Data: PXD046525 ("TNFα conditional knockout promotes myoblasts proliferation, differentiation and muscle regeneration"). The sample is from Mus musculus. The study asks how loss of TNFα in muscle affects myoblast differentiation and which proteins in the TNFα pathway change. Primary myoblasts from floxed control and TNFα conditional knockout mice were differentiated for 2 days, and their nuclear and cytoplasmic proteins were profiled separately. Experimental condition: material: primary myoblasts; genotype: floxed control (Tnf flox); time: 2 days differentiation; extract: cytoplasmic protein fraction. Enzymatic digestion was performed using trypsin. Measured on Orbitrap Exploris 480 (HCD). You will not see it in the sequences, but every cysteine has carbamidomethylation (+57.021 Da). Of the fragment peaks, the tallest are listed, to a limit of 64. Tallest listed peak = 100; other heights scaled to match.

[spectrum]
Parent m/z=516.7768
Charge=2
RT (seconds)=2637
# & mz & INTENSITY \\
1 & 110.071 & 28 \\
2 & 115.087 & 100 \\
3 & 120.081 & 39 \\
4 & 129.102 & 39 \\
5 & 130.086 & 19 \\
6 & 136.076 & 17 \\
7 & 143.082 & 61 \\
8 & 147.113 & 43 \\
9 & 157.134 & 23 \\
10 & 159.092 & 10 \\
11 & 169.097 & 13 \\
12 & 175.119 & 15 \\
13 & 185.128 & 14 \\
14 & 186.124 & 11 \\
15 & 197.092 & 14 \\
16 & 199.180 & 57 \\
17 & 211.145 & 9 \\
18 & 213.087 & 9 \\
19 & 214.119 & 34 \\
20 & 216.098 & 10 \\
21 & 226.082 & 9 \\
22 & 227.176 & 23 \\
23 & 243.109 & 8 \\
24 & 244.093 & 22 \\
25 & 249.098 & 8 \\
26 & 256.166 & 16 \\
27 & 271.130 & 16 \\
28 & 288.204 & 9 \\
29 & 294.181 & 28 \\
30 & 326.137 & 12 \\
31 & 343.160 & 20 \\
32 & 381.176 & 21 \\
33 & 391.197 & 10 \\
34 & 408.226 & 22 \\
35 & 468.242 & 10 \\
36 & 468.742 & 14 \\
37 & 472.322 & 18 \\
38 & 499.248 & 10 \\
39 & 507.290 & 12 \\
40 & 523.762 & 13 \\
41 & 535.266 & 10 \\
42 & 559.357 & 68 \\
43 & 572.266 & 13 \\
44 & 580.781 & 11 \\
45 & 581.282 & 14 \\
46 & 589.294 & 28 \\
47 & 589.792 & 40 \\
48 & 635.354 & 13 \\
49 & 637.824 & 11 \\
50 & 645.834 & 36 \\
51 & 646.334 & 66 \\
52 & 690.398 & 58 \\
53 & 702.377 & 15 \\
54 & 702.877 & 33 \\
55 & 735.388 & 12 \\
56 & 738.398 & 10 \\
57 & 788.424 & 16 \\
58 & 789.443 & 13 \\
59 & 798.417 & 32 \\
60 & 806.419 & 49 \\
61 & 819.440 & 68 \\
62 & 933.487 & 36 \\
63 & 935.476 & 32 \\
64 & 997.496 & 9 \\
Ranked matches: {"VNEMSAILR": 0.90}
Modifications: none; Elemental formula: C43H77N13O14S; Monoisotopic mass: 1031.5434 Da; Intensity explained: 23%; Cleavages seen: 7 of 8; Taxon: Mus musculus; Observed mass: 1031.539 Da; Order not fixed by the main ion series: A6-I7
Ion assignments: y1 = 175.119; a2 = 186.124; b2-17 = 197.092; b2 = 214.119; y2 = 288.204; b3-17 = 326.137; b3 = 343.160; y4 = 472.322; y5 = 559.357; y6 = 690.398; y7 = 819.440; y8 = 933.487
Probable co-eluting peptide: AALLNQHYQVNFK (3+, m/z 515.94): b2 = 143.082; y1 = 147.113; b3 = 256.166; y2 = 294.181; y3 = 408.226; y4 = 507.290; y5 = 635.354; y6 = 798.417; y7 = 935.476